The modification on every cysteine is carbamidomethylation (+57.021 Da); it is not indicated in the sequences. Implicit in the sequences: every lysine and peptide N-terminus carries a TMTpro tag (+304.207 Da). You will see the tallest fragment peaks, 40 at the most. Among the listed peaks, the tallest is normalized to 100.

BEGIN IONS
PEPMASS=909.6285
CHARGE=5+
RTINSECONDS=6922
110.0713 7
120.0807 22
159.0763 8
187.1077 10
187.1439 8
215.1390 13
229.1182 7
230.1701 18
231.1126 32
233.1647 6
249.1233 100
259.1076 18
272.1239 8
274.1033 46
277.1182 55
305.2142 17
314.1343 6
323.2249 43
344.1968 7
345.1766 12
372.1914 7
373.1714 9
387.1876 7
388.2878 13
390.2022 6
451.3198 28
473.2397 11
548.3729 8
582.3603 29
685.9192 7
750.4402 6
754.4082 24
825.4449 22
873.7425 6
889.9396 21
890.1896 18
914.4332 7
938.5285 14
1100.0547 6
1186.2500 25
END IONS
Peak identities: 451.3198 (y1+ +K), 582.3603 (y2+ +M), 754.4082 (y4+ +GD), 825.4449 (y5+ +A), 938.5285 (y6+ +L), 685.9192 (y7++ +K), 750.4402 (y8++ +E), 1100.0547 (y14-H2O++), 914.4332 (b5-H2O+), 272.1239 (int(GDV)), 314.1343 (int(PTD)), 110.0713 (Imm-H), 120.0807 (Imm-F), 305.2142 (cleaved tag)
Best candidate: EFIT[Phospho]GDVEPTDAESEWHSENEEEEKLAGDMK
Posterior probability: 40%
Next best: EFITGDVEPTDAESEWHS[Phospho]ENEEEEKLAGDMK (prob. 15%)
Measured neutral mass: 4543.106 Da

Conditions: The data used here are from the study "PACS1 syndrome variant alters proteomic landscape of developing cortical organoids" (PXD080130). The sample was taken from Homo sapiens. Sample details: material: cortical organoids. enzyme=trypsin. MS instrument: Orbitrap Fusion Lumos | fragmentation: HCD.